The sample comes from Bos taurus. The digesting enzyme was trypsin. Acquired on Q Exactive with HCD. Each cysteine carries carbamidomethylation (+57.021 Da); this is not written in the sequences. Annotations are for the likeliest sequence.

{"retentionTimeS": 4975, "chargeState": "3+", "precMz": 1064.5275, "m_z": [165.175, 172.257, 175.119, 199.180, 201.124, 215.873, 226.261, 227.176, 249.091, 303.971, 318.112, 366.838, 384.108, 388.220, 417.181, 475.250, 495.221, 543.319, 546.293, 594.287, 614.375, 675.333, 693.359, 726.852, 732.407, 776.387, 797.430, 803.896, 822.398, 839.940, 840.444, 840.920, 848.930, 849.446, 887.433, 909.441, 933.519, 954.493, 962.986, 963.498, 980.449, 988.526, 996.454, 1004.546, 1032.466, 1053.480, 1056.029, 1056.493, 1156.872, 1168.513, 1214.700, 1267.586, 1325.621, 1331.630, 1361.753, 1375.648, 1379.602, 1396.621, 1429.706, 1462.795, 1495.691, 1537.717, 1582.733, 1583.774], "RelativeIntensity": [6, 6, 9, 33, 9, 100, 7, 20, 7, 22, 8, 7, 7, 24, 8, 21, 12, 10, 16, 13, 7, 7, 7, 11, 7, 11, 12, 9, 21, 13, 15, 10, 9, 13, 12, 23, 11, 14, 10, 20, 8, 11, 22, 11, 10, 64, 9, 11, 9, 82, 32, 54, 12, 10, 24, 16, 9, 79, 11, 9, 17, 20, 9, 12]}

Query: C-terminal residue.
K, that is, lysine.

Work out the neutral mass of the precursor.
3190.561 Da. Working: subtract the proton mass 1.00728 from the m/z, then multiply by 3.

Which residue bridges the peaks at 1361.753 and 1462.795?
The observed gap, 101.042, agrees with the residue mass of threonine (T), 101.048.

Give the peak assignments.
388.220 -> y4 | 475.250 -> y5 | 546.293 -> y6 | 675.333 -> y7 | 822.398 -> y8 | 909.441 -> y9 | 996.454 -> y10 | 1053.480 -> y11 | 1168.513 -> y12 | 1267.586 -> y13 | 1396.621 -> y14 | 1495.691 -> y15 | 1582.733 -> y16 | 1375.648 -> y27^2+ | 227.176 -> b2 | 543.319 -> b5 | 933.519 -> b9 | 1004.546 -> b10 | 1214.700 -> b12 | 1361.753 -> b13 | 1462.795 -> b14 | 848.930 -> b16^2+ | 962.986 -> b18^2+ | 1379.602 -> y14-NH3 | 980.449 -> y19-H2O^2+ | 839.940 -> b16-H2O^2+ | 954.493 -> b18-NH3^2+ | 199.180 -> a2 | 201.124 -> IS internal | 249.091 -> TM[Oxidation] internal | 840.444 -> b16-H2O^2+ isotope

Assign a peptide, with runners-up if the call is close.
LISQTGPVHAPIFTM[Oxidation]SVEVDGSSFEASGPSK (confidence 99%)